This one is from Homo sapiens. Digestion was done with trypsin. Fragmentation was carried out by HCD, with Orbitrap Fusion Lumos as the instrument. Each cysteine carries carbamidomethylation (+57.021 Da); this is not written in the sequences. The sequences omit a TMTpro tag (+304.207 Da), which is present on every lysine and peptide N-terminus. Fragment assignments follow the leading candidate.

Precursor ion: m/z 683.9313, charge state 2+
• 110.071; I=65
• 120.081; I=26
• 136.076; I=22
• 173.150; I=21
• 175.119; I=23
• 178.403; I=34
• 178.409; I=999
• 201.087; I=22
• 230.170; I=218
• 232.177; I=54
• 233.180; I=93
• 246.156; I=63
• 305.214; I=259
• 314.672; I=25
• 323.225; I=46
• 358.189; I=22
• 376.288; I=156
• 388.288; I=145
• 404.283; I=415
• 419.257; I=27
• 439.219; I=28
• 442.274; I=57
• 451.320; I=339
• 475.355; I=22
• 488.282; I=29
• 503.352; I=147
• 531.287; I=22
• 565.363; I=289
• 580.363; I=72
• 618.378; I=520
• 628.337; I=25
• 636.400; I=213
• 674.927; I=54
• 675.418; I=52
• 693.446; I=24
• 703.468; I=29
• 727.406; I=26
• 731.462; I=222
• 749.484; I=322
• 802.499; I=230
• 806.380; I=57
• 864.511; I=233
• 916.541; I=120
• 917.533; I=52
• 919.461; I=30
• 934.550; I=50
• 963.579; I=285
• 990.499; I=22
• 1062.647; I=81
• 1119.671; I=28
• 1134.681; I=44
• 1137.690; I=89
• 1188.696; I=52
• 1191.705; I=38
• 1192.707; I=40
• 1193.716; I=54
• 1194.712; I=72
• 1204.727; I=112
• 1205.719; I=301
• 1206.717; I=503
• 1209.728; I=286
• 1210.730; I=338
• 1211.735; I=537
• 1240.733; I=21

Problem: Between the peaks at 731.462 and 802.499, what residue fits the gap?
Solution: Gap: 71.037 | Match: alanine (A) | Residue mass: 71.037

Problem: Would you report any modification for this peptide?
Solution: No.

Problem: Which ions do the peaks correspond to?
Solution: y1 at 451.320; y2 at 565.363; y3 at 636.400; y4 at 749.484; y5 at 864.511; y6 at 963.579; b1 at 404.283; b2 at 503.352; b3 at 618.378; b4 at 731.462; b5 at 802.499; b6 at 916.541; a1 at 376.288; a2 at 475.355; a4 at 703.468; parent-18(2+) at 674.927; parent-17(2+) at 675.418; intact tag at 305.214

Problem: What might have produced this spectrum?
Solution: VVDLANK
Match confidence: high